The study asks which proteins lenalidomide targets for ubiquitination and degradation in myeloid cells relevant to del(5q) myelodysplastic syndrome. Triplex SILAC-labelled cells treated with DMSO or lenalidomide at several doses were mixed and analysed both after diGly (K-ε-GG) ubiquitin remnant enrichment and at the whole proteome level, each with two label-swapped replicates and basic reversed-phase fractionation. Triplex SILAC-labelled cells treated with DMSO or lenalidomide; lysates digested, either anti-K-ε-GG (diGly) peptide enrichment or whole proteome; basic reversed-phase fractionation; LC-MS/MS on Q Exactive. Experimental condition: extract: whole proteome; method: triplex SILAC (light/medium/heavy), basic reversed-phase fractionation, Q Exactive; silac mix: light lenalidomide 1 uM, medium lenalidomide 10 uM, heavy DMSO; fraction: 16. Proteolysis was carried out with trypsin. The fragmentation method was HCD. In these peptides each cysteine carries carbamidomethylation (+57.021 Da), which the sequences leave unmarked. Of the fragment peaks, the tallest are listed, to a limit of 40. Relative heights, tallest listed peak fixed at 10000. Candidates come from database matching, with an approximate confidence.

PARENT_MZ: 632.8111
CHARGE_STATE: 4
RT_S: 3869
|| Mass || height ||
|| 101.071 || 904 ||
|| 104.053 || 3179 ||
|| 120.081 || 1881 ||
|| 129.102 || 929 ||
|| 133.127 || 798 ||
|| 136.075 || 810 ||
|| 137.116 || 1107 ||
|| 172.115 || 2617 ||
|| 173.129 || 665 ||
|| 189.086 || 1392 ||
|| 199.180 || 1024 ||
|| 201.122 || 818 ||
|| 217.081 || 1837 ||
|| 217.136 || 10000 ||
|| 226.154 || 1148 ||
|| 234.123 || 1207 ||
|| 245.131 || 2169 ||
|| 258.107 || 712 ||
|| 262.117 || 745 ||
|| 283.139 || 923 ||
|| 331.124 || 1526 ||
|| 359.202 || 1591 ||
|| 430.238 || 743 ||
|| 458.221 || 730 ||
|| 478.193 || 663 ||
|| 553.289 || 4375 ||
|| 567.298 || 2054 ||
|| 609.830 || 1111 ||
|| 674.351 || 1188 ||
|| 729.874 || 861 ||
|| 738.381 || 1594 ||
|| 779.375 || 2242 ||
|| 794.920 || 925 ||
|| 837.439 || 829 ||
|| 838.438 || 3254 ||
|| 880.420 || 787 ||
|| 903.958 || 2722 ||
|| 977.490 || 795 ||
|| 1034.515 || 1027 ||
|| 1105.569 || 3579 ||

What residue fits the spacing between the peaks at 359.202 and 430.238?
The gap comes to 71.036. The residue that fits is alanine (A), residue mass 71.037.

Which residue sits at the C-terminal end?
Arginine, symbol R.

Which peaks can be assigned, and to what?
y3 = 359.202 | y4 = 430.238 | y5 = 567.298 | y7 = 779.375 | y8 = 880.420 | y10 = 1105.569 | y10 2+ = 553.289 | y11 2+ = 609.830 | y12 2+ = 674.351 | y13 2+ = 738.381 | y14 2+ = 794.920 | y15 2+ = 838.438 | y16 2+ = 903.958 | y17 2+ = 977.490 | y18 2+ = 1034.515 | b2 = 245.131 | y13-NH3 2+ = 729.874 | a2 = 217.136 | int. LS-CO = 173.129 | int. SE-CO = 189.086 | int. LS = 201.122 | int. SE = 217.081 | int. PK = 226.154 | int. NF-CO = 234.123 | int. QE = 258.107 | int. NF = 262.117 | int. SEN = 331.124 | int. SLQE = 458.221 | int. SENF = 478.193 | immonium Q = 101.071 | immonium M = 104.053 | immonium F = 120.081

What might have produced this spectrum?
MLSENFMSLQEIPKTPDHAPSR
Chance of being right: 99%

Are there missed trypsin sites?
1: after K14.

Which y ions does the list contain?
y3, y4, y5, y7, y8, y10, y11, y12, y13, y14, y15, y16, y17 and y18.

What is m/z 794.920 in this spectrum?
Ion y14 2+ is the peak at m/z 794.920: the last 14 residues (LQEIPKTPDHAPSR), charge 2+.

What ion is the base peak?
m/z 217.136 is due to a2, that is, the first 2 residues (ML), charge 1+, minus CO.